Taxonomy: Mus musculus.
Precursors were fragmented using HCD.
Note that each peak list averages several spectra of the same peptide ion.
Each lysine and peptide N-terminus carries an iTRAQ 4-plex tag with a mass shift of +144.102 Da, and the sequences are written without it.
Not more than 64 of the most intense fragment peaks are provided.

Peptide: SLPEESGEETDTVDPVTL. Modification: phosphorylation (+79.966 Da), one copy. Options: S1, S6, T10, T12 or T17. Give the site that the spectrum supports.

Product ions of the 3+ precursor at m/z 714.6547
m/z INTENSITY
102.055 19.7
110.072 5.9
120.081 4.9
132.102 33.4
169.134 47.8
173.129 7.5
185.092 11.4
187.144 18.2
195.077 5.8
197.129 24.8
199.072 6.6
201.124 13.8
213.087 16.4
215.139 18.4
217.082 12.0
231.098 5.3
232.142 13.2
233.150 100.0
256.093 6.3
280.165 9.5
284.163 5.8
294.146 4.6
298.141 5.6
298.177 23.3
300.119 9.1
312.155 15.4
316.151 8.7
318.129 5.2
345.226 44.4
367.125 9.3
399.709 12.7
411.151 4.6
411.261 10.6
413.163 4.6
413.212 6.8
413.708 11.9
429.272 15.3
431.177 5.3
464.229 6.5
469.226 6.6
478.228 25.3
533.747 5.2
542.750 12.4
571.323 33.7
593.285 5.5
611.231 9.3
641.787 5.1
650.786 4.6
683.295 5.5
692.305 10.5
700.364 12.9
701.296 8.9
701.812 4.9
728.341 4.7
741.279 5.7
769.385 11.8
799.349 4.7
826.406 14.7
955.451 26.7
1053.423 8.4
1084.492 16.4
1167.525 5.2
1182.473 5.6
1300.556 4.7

The modification is placed on S6, which gives SLPEES(ph)GEETDTVDPVTL. The signal assigned to b(8) at 1053.423 and b(9) at 1182.473 is compatible with S6 and not with T10. b(1) at 232.142, b(2) at 345.226 and b(4) at 571.323: consistent with S6, not with S1. When tested against b(8) at 1053.423 and b(9) at 1182.473, the placement at S6 holds and the placement at T12 does not.

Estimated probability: 99%
Ion assignments:
| m/z | ion |
|---|---|
| 132.102 | y(1) |
| 233.150 | y(2) |
| 429.272 | y(4) |
| 232.142 | b(1) |
| 345.226 | b(2) |
| 571.323 | b(4) |
| 700.364 | b(5) |
| 1053.423 | b(8) |
| 1182.473 | b(9) |
| 215.139 | y(2)-H2O |
| 411.261 | y(4)-H2O |
| 769.385 | b(6)-H3PO4 |
| 826.406 | b(7)-H3PO4 |
| 955.451 | b(8)-H3PO4 |
| 1084.492 | b(9)-H3PO4 |
| 169.134 | internal PV-CO |
| 173.129 | internal TV-CO |
| 185.092 | internal DP-CO |
| 197.129 | internal PV |
| 199.072 | internal TD-H2O |
| 201.124 | internal TV |
| 213.087 | internal DP |
| 217.082 | internal TD |
| 231.098 | internal ET |
| 280.165 | internal PVT-H2O |
| 298.141 | internal DTV-H2O |
| 298.177 | internal PVT |
| 300.119 | internal TDT-H2O |
| 312.155 | internal VDP |
| 316.151 | internal DTV |
| 318.129 | internal TDT |
| 431.177 | internal DTVD |
| 469.226 | internal LPEE |
| 102.055 | immonium E |